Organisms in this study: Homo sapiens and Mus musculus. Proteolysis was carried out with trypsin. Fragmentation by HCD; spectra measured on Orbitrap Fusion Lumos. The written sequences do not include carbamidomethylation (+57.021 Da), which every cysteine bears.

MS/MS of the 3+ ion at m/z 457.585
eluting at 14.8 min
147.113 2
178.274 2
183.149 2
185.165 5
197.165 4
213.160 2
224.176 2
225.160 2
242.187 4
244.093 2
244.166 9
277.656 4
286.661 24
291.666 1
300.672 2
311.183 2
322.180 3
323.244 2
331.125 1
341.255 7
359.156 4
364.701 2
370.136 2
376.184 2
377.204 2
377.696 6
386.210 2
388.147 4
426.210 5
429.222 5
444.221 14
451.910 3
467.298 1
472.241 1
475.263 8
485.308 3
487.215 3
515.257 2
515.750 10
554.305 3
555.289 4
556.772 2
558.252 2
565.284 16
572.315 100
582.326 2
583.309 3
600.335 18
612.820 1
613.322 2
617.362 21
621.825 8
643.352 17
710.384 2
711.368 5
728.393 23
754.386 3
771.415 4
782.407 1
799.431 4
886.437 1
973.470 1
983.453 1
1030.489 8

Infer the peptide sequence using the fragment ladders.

With a charge of 3+, the precursor at m/z 457.585 amounts to 1369.733 Da as a neutral molecule.

y series, read from the C-terminus, starting from water plus a proton (19.018):
y1 147.113: +128.095 = K
y? 475.263: +328.150 = residues left unassigned
y? 572.315: +97.052 = P
y? 643.352: +71.037 = A
y? 771.415: +128.063 = Q
y? 886.437: +115.022 = D
y? 973.470: +87.033 = S
y? 1030.489: +57.019 = G
From the last y ion to the intact peptide (MH+): 340.25 = residues left unassigned

The b ladder begins at 1.007 (a proton) and is read from the N-terminus:
b2 242.187: +241.180 = a gap that could be K + L/I
b3 341.255: +99.068 = V
b5 485.308: +144.053 = a gap that could be G + S
b6 600.335: +115.027 = D
b7 728.393: +128.058 = Q
b8 799.431: +71.038 = A

These singly charged ions give only part of the sequence: <241.180>VGSDQAP<328.150>K.

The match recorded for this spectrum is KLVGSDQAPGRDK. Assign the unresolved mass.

KL accounts for the 241.180 gap (calc. 241.179).
GRD accounts for the 328.150 gap (calc. 328.150).
Its calculated mass is 1369.731 Da, and the precursor gives 1369.733.

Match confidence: firm, 99%
What each peak is:
  572.315 y5
  286.661 y5++
  728.393 b7
  600.335 b6
  643.352 y6
  565.284 y11++
  515.750 y10++
  475.263 y4
  621.825 y12++
  1030.489 y10
  341.255 b3
  377.696 y7-NH3++
  185.165 internal LV-CO
  711.368 b7-NH3
  426.210 internal PGRD
  799.431 b8
  555.289 y5-NH3
  359.156 internal VGSD
  771.415 y7
  388.147 internal GSDQ
  277.656 y5-H2O++
  242.187 b2
  485.308 b5
  554.305 y5-H2O
  583.309 b6-NH3
  451.910 p-NH3+++
  322.180 y6++
  754.386 y7-NH3
  147.113 y1
  710.384 b7-H2O
  244.093 internal DQ
  213.160 internal LV
  225.160 b2-NH3
  377.204 y7-H2O++
  364.701 b7++
  323.244 b3-H2O
  556.772 y11-NH3++
  311.183 internal PGR
  386.210 y7++
  582.326 b6-H2O
  613.322 b12++ isotope
  224.176 b2-H2O
  300.672 b6++
  886.437 y8
  612.820 b12++
  291.666 b6-H2O++
  973.470 y9
  467.298 b5-H2O
  331.125 internal SDQ
  782.407 b8-NH3